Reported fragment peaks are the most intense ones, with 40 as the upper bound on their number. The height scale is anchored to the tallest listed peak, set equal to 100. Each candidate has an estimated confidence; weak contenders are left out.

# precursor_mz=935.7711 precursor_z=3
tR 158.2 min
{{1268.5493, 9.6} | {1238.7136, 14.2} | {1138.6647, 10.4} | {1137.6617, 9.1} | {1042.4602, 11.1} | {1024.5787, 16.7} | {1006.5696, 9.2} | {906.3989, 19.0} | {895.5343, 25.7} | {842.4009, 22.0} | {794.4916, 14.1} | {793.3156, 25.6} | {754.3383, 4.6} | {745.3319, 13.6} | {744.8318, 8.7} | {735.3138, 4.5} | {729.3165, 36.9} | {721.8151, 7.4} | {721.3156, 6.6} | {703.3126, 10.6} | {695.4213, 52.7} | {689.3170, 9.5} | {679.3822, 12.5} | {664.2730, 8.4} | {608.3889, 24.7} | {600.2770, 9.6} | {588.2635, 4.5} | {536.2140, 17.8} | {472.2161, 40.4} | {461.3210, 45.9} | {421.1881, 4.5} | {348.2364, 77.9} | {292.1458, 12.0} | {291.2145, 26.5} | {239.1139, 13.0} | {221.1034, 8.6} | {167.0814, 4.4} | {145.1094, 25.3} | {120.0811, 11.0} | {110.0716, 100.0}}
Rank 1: [iTRAQ4plex]-M[Oxidation]EDQELMS[Phospho]PEHTLETVSFLGK[iTRAQ4plex], very high, 98%
PTMs: an iTRAQ 4-plex tag on the N-terminus, oxidation on M1, phosphorylation on S8 and an iTRAQ 4-plex tag on K21 | Monoisotopic mass: 2804.2893 Da | Matched intensity: 88% | Backbone bonds with an ion: 16 of 20 | Protein: Nestin (Nes, Q6P5H2) | Neutral mass: 2804.291 Da | Order not fixed by the main ion series: M7-H11
Ion assignments: {"imm. H": 110.0716, "imm. F": 120.0811, "cleaved tag": 145.1094, "int(HT-H2O)": 221.1034, "int(HT)": 239.1139, "y1": 291.2145, "b1": 292.1458, "y2": 348.2364, "b2": 421.1881, "y3": 461.3210, "b3-CH4SO": 472.2161, "b3": 536.2140, "b4-CH4SO": 600.2770, "y4": 608.3889, "b4": 664.2730, "y11-H2O(2+)": 679.3822, "y5": 695.4213, "b5-CH4SO": 729.3165, "b11-H3PO4(2+)": 735.3138, "b5": 793.3156, "y6": 794.4916, "b6-CH4SO": 842.4009, "y7": 895.5343, "b6": 906.3989, "y8-H2O": 1006.5696, "y8": 1024.5787, "y9": 1137.6617, "y9 iso1": 1138.6647, "y10": 1238.7136}

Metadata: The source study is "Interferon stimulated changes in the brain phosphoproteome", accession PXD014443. The sample originates from Mus musculus. Conditions of this sample: material: primary astrocytes; extract: singly phosphorylated peptides; fraction: 2. Protease for the digest: trypsin. The mass spectrometer used for acquisition was Q Exactive.